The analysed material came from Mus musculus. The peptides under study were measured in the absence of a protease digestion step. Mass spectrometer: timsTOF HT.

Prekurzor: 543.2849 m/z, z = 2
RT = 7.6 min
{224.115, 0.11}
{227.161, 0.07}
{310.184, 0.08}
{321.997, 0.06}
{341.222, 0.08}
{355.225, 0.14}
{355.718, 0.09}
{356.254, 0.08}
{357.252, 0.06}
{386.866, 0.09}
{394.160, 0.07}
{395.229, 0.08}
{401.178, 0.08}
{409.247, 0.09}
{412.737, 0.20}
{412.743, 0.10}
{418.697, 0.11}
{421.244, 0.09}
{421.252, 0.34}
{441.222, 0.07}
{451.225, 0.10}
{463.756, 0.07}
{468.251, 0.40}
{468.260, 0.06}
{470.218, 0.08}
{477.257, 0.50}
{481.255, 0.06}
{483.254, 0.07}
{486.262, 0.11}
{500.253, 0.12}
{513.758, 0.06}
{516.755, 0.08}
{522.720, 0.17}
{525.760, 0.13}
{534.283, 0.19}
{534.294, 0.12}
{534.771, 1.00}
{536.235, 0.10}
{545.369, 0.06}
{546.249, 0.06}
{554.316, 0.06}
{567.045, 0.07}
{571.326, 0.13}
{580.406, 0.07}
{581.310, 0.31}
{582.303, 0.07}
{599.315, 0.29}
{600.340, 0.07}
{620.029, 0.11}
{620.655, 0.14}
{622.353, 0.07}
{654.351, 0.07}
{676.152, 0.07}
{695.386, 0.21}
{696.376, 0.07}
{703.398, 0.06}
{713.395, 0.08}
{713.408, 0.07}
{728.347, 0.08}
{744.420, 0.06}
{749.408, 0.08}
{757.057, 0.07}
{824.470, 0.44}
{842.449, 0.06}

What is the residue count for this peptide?
Residues: 9.

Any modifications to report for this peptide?
The answer is no.

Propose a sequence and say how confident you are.
  EDVRVPKEN (prob. 99%)

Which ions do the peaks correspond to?
b7++ 412.737, y7++ 421.252, b8-H2O++ 468.251, y4-NH3 470.218, b8++ 477.257, b4 500.253, p-H2O++ 534.283, p-NH3++ 534.771, a5 571.326, b5-H2O 581.310, b5-NH3 582.303, b5 599.315, b6 696.376, b7 824.470

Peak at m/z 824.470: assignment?
Peak at m/z 824.470, assigned b7: the first 7 residues (EDVRVPK), charge 1+.